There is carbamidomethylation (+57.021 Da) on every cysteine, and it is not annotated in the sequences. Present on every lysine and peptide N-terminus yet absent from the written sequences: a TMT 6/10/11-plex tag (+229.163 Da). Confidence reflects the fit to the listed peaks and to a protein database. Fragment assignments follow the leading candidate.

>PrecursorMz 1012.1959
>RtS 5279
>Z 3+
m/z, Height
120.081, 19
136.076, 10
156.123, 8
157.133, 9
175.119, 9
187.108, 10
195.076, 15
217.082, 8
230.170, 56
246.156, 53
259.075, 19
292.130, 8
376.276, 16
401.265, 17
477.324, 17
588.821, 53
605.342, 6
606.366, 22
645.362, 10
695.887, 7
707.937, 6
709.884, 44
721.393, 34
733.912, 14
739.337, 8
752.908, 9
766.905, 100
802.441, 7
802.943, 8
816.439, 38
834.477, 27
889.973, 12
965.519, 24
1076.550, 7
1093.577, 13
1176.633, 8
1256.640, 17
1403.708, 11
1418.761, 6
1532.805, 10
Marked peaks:
mz,ion
120.081,imm. F
136.076,imm. Y
230.170,tag ion
292.130,internal YQ
376.276,y1
401.265,b3²⁺
477.324,y2
588.821,b6²⁺
606.366,y3
645.362,b7²⁺
709.884,b8²⁺
721.393,y4
766.905,b9²⁺
816.439,b10²⁺
834.477,y5
889.973,b11²⁺
965.519,y6
1076.550,y7-NH3
1093.577,y7
1176.633,b6
1256.640,y8
1403.708,y9
1418.761,b8
1532.805,b9
Putative IDs:
1. VKDMEDLENVFYQMIDETK, probability 0.99
Modified residues: only the fixed ones | Molecular formula: C126[13C]12H219N26[15N]3O42S2 | Theoretical neutral mass: 3033.5647 Da | Precursor mass error: +0.4 ppm | Neutral mass: 3033.566 Da | Residues whose order the peaks leave open: V1-D3, M4-D6

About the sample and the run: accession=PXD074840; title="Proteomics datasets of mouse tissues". This one is from Mus musculus. Conditions of this sample: strain: C57BL/6N; sex: male and female mixed in TMT set. Digestion protease: trypsin. Measured on Orbitrap Exploris 240 (HCD).